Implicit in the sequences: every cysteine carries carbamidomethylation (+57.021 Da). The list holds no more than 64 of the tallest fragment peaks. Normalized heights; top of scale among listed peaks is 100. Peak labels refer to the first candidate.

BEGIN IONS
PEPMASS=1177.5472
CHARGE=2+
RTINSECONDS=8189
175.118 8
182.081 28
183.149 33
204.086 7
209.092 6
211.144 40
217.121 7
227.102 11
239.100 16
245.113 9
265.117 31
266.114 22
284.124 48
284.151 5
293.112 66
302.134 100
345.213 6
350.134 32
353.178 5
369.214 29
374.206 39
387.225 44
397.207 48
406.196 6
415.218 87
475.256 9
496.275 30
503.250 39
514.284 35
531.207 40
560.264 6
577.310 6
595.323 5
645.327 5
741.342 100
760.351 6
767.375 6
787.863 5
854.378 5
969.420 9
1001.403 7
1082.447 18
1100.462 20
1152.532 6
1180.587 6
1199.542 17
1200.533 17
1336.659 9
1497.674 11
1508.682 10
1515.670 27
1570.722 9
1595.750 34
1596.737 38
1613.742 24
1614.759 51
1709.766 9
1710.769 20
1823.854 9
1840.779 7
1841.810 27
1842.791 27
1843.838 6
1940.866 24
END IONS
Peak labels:
* 182.081 = y1 +Y
* 239.100 = y2 +G
* 531.207 = y4 +YE
* 741.342 = y6 +PI
* 1709.766 = y16
* 1840.779 = y17 +M
* 245.113 = b2 +[Acetyl]-TT
* 302.134 = b3 +G
* 415.218 = b4 +I
* 514.284 = b5 +V
* 645.327 = b6 +M
* 760.351 = b7 +D
* 1613.742 = b16
* 1710.769 = b17 +P
* 1823.854 = b18 +I
* 350.134 = y3-18
* 227.102 = b2-18
* 284.124 = b3-18
* 397.207 = b4-18
* 496.275 = b5-18
* 1595.750 = b16-18
* 217.121 = a2
* 387.225 = a4
* 183.149 = PI-28 internal
* 211.144 = PI internal
* 265.117 = YE-28 internal
* 293.112 = YE internal
* 374.206 = PIY internal
* 406.196 = IYE internal
* 503.250 = PIYE internal
Likeliest peptide: [Acetyl]-TTGIVMDSGDGVTHTVPIYEGY
How sure: confident, 99%
Molecular formula: C103H156N24O37S
Neutral mass: 2353.080 Da
Order taken from the database: T1-T2, S8-V16, Y19-E20

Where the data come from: Source organism: Homo sapiens. For these spectra the fragmentation method was HCD.